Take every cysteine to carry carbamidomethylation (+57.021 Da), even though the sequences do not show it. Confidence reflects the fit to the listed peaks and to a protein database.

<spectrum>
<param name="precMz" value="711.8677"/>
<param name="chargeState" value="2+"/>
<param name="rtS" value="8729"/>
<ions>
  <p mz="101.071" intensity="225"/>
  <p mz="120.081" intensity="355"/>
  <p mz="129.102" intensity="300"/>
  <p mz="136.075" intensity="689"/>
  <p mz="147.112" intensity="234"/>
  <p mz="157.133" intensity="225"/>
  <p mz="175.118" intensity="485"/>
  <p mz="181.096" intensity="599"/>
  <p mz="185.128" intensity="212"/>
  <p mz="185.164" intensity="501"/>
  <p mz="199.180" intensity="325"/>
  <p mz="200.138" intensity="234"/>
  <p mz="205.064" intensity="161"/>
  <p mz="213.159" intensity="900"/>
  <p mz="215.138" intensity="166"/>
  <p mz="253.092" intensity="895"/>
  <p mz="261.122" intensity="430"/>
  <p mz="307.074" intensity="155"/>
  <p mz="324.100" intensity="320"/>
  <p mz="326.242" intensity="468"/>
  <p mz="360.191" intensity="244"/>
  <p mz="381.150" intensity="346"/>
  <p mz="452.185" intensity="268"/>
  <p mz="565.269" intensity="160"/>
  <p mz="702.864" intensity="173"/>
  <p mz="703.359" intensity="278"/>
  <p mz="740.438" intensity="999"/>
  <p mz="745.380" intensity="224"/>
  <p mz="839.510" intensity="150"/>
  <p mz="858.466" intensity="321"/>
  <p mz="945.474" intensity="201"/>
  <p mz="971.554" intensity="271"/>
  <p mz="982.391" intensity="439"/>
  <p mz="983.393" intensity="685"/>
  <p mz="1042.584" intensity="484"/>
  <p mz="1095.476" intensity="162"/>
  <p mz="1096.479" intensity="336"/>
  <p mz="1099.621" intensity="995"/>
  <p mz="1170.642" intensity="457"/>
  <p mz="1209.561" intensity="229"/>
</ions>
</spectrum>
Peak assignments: 175.118 (y1+) | 745.380 (y6+) | 858.466 (y7+) | 971.554 (y8+) | 1042.584 (y9+) | 1170.642 (y10+) | 253.092 (b2+) | 381.150 (b3+) | 452.185 (b4+) | 565.269 (b5+) | 702.864 (precursor-H2O++) | 703.359 (precursor-NH3++) | 101.071 (imm(Q))
Best candidate: DHQALLQLAEER
Probability: 0.99
Other candidates: n/a
Modifications: none | Error: -3.8 ppm | Share of listed intensity explained: 30% | Bond coverage: 6 of 11 | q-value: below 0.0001 | Measured neutral mass: 1421.721 Da | Residues whose order the peaks leave open: D1-H2, Q7-E11

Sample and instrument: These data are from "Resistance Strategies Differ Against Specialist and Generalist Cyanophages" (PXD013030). The sample: organism: Synechococcus; treatment: cyanophage infection. Protease for the digest: trypsin. Spectra from Q Exactive, fragmentation method HCD.